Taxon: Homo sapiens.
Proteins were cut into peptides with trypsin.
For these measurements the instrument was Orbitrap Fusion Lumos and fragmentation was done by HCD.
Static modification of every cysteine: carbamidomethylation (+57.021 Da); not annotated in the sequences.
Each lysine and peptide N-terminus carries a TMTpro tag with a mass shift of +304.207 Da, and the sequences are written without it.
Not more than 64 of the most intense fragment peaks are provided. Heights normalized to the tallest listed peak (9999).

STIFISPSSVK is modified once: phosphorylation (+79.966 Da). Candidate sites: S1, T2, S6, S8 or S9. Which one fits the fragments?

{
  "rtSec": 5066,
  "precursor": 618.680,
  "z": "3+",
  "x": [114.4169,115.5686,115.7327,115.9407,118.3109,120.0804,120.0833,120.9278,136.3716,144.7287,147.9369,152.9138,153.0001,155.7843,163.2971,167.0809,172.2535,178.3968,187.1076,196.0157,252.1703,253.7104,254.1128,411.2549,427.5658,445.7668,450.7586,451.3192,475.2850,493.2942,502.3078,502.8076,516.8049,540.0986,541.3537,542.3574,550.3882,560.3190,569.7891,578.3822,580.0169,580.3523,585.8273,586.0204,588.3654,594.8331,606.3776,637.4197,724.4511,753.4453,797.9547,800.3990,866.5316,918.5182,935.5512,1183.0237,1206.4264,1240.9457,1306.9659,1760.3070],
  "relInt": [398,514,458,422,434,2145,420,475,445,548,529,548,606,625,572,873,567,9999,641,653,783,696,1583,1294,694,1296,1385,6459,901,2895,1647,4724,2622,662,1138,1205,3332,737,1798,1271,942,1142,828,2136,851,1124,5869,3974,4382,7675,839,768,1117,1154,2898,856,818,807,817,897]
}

The site is S6, and the peptide is written STIFIS[Phospho]PSSVK. With the modification on S6 there is a fit to y5++ at 411.2549 and y4 at 724.4511; with it on S8 there is not. For y5++ at 411.2549, y3 at 637.4197 and y4 at 724.4511, S6 gives a match and placement on S9 gives none. Ion(s) b2 at 493.2942, b3 at 606.3776 and b4 at 753.4453: match for S6, no match for T2.

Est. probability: 0.99
Marked peaks: 120.0804 is imm(F), 187.1076 is SV internal, 411.2549 is y5++, 445.7668 is y6-H3PO4++, 451.3192 is y1, 475.2850 is b2-H2O, 493.2942 is b2, 502.3078 is y7-H3PO4++, 550.3882 is y2, 578.3822 is a3, 586.0204 is prec-H3PO4+++, 588.3654 is b3-H2O, 606.3776 is b3, 637.4197 is y3, 724.4511 is y4, 753.4453 is b4, 866.5316 is b5, 935.5512 is b6-H3PO4